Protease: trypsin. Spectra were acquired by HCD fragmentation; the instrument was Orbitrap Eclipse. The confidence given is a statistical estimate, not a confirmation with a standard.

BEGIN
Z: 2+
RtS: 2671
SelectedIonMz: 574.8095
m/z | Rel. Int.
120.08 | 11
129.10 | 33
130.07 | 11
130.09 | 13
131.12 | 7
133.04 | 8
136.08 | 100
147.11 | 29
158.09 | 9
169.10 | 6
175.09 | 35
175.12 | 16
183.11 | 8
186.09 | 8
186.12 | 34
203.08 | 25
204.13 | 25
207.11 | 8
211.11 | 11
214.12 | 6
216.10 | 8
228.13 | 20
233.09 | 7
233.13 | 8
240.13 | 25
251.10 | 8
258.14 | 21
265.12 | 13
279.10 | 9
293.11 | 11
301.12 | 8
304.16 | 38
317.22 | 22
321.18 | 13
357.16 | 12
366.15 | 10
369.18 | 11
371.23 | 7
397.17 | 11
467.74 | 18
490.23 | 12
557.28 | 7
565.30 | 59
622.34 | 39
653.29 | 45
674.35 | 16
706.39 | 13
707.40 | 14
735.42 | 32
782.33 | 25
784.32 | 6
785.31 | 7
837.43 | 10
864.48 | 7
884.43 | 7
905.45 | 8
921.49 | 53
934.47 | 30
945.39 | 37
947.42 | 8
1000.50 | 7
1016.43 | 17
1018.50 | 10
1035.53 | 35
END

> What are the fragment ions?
[(129.10, "y1-H2O"), (130.09, "y1-NH3"), (147.11, "y1"), (211.11, "b2-NH3"), (228.13, "b2"), (301.12, "int. NGE"), (321.18, "y3"), (397.17, "b4-NH3"), (622.34, "y6"), (735.42, "y7"), (921.49, "y9"), (1018.50, "y10-NH3"), (1035.53, "y10")]

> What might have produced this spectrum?
INGEISTISSK
ID confidence: 99%

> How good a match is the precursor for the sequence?
Compared with the calculated m/z (574.8115), the error amounts to -3.5 ppm.